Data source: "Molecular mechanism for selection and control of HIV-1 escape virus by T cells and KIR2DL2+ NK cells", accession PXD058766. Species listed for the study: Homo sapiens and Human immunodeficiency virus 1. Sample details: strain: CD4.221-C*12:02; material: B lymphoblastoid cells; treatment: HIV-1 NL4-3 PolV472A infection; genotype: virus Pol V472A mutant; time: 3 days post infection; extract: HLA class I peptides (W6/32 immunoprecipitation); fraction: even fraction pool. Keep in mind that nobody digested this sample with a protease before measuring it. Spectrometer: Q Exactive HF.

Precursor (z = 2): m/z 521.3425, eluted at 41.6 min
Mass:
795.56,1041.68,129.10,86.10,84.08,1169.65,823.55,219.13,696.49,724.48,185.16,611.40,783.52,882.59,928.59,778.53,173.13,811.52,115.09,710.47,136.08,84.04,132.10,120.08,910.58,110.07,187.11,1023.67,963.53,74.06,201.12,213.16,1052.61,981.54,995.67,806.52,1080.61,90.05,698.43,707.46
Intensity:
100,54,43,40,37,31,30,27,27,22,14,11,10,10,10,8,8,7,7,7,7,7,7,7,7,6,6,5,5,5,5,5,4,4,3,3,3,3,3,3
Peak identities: 132.10 (y1), 219.13 (y2), 213.16 (b2), 611.40 (b5), 724.48 (b6), 823.55 (b7), 910.58 (b8), 201.12 (y2-H2O), 811.52 (y7-H2O), 707.46 (b6-NH3), 806.52 (b7-NH3), 185.16 (a2), 696.49 (a6), 795.56 (a7), 882.59 (a8), 1041.68 (parent), 84.08 (immonium K-NH3), 86.10 (immonium L/I)
Call: VIRKNIVSL - 99%
Precursor mass error: -0.2 ppm
Matched intensity: 68%
Bonds covered: 5 of 8
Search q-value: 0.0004
Protein: Stalled ribosome sensor GCN1 (GCN1, Q92616)
Position in protein: 2422-2430
Species: Homo sapiens
Order not shown by the fragments: V1-I2, R3-N5